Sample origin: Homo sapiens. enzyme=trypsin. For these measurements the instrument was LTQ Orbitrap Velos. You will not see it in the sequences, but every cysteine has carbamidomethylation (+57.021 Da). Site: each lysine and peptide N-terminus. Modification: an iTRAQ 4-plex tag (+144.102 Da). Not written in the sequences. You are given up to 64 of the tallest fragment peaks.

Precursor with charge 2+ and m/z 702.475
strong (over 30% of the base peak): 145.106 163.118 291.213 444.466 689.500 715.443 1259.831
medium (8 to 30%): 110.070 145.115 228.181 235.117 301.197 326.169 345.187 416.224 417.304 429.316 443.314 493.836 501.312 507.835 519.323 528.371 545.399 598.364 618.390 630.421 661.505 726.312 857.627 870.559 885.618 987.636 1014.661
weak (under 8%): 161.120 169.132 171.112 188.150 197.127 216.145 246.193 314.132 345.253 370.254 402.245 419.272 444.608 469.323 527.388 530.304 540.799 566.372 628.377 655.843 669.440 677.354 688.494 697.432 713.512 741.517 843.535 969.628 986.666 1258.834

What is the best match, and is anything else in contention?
{"KKPVEVK": 0.99}

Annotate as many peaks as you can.
y1 at 291.213, y5 at 715.443, b2 at 689.500, b5++ at 507.835, y3 at 519.323, y3-H2O at 501.312, a2 at 661.505, internal PVE at 326.169, b5 at 1014.661, y6 at 987.636, internal KPVE at 598.364, b4++ at 443.314, b1 at 417.304, a4 at 857.627, b4 at 885.618, y4 at 618.390, y5-H2O at 697.432, internal KPV at 469.323, y6-H2O at 969.628, a5 at 986.666

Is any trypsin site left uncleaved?
1 left uncut: after K1.

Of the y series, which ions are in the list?
y1, y3, y4, y5 and y6.

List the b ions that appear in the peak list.
b1, b2, b4 and b5.